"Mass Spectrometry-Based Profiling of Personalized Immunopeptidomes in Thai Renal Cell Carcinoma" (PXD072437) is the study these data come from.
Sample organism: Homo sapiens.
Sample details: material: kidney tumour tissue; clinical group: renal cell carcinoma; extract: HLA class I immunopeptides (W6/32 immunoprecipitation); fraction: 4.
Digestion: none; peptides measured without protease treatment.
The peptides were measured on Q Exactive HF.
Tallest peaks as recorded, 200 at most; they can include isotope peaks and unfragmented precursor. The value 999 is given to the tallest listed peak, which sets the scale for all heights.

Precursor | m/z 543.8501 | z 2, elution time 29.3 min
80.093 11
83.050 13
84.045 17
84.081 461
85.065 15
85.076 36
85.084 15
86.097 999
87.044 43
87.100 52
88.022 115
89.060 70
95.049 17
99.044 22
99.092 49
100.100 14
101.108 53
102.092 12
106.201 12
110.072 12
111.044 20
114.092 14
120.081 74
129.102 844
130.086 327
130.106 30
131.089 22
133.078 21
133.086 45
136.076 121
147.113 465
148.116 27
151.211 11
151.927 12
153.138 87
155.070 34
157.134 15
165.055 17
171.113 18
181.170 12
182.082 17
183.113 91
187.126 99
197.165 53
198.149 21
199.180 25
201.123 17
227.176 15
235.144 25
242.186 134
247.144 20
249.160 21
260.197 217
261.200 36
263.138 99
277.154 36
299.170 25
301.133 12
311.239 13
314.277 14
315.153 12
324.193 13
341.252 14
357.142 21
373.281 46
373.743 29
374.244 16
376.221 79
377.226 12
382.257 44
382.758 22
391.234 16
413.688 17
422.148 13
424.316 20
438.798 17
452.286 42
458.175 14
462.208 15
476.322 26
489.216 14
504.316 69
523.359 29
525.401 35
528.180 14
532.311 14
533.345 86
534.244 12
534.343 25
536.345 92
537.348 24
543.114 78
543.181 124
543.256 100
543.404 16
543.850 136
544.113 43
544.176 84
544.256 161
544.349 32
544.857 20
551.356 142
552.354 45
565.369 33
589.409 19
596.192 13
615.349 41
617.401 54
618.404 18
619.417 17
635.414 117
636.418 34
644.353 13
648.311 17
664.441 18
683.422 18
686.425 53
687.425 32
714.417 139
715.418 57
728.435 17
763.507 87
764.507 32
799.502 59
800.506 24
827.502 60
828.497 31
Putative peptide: KVLEFPLLK (confidence 0.95)
Elemental formula: C54H91N11O12; Monoisotopic mass: 1085.6849 Da; Mass error: +0.7 ppm; Share of listed intensity explained: 56%; Bond coverage: 5 of 8; From protein: Interleukin-17 receptor C (IL17RC, Q8NAC3)
Explained peaks: 147.113: y1; 260.197: y2; 373.281: y3; 617.401: y5; 341.252: b3; 714.417: b6; 827.502: b7; 129.102: y1-H2O; 130.086: y1-NH3; 242.186: y2-H2O; 728.435: y6-H2O; 452.286: b4-H2O; 101.108: a1; 686.425: a6; 799.502: a7; 543.850: prec(2+); 84.045: imm(E-H2O); 84.081: imm(K-NH3); 86.097: imm(L/I); 120.081: imm(F); 85.084: imm(K-NH3)+i; 87.100: imm(L/I)+i; 130.106: y1-H2O+i; 131.089: y1-NH3+i; 148.116: y1+i; 261.200: y2+i; 618.404: y5+i; 687.425: a6+i; 715.418: b6+i; 800.506: a7+i